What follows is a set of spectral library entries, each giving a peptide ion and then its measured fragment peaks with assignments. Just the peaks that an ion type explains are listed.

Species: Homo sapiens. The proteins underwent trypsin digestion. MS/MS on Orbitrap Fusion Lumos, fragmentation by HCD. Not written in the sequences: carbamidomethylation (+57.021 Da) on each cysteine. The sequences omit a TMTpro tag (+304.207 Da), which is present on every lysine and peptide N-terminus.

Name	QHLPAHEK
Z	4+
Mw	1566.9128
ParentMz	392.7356
#mz | RA [%] | Ion
110.071 | 100 | immonium H
209.103 | 7 | internal AH
223.155 | 6 | internal HL-CO
239.114 | 3 | internal HE-CO
249.098 | 4 | internal HE-H2O
251.151 | 5 | internal HL
267.109 | 6 | internal HE
285.670 | 21 | b2++
305.215 | 15 | whole tag
306.156 | 7 | internal PAH
342.212 | 9 | b3++
359.215 | 24 | y3++
394.733 | 5 | y4++
405.279 | 13 | a1
426.257 | 3 | b5++
433.274 | 73 | b1
435.199 | 4 | internal PAHE
443.260 | 7 | y5++
451.321 | 27 | y1
542.338 | 10 | a2
553.306 | 3 | b2-NH3
562.353 | 4 | y2-H2O
570.333 | 28 | b2
580.363 | 28 | y2
683.417 | 6 | b3
717.422 | 5 | y3
788.459 | 3 | y4
Confidence: very high